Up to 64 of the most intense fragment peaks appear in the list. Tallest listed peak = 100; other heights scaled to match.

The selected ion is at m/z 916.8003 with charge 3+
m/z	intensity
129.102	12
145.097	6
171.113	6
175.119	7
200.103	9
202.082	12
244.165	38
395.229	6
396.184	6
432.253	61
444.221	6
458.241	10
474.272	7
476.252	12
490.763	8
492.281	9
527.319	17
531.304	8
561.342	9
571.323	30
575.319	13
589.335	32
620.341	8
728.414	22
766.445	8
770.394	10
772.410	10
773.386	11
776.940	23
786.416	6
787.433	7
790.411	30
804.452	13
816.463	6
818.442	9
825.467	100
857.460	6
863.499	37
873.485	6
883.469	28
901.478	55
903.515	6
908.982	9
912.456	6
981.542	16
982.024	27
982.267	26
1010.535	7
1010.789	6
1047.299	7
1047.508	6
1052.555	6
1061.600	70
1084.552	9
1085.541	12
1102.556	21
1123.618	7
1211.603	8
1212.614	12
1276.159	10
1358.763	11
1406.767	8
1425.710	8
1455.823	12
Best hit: AQAEDRIQGLELGADDYVTKPFSPK
Assignment confidence: fairly high
Also possible: none in contention
Protein match: Two component transcriptional regulator, winged helix family (Amuc_1110, B2UR51)
Residues: 85-109
Taxon: Akkermansia muciniphila
Precursor neutral mass: 2747.379 Da
Order not fixed by the main ion series: A1-Q2, A3-Q8, G9-E11, L12-K20, P21-S23, P24-K25
What each peak is:
129.102	12	y1-18
145.097	6	?
171.113	6	?
175.119	7	?
200.103	9	b2
202.082	12	?
244.165	38	y2
395.229	6	?
396.184	6	?
432.253	61	?
444.221	6	?
458.241	10	?
474.272	7	?
476.252	12	?
490.763	8	?
492.281	9	?
527.319	17	?
531.304	8	?
561.342	9	?
571.323	30	?
575.319	13	y5
589.335	32	?
620.341	8	?
728.414	22	?
766.445	8	?
770.394	10	?
772.410	10	?
773.386	11	?
776.940	23	?
786.416	6	?
787.433	7	y7-17
790.411	30	?
804.452	13	?
816.463	6	?
818.442	9	?
825.467	100	?
857.460	6	?
863.499	37	?
873.485	6	?
883.469	28	?
901.478	55	?
903.515	6	?
908.982	9	?
912.456	6	b8
981.542	16	?
982.024	27	?
982.267	26	?
1010.535	7	?
1010.789	6	?
1047.299	7	?
1047.508	6	?
1052.555	6	?
1061.600	70	?
1084.552	9	?
1085.541	12	?
1102.556	21	?
1123.618	7	?
1211.603	8	b11
1212.614	12	?
1276.159	10	?
1358.763	11	?
1406.767	8	?
1425.710	8	?
1455.823	12	?

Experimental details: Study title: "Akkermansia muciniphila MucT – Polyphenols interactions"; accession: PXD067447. Source species: Akkermansia muciniphila ATCC BAA-835. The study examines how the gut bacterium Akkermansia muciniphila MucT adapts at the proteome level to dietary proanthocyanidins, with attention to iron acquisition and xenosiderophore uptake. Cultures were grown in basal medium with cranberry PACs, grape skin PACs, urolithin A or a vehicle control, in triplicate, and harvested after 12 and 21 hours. The sample: strain: MucT (ATCC BAA-835); material: cells; medium: basal medium; treatment: vehicle control; time: 21 h. Digestion enzyme: trypsin. Fragmentation: HCD; instrument: Orbitrap Exploris 480.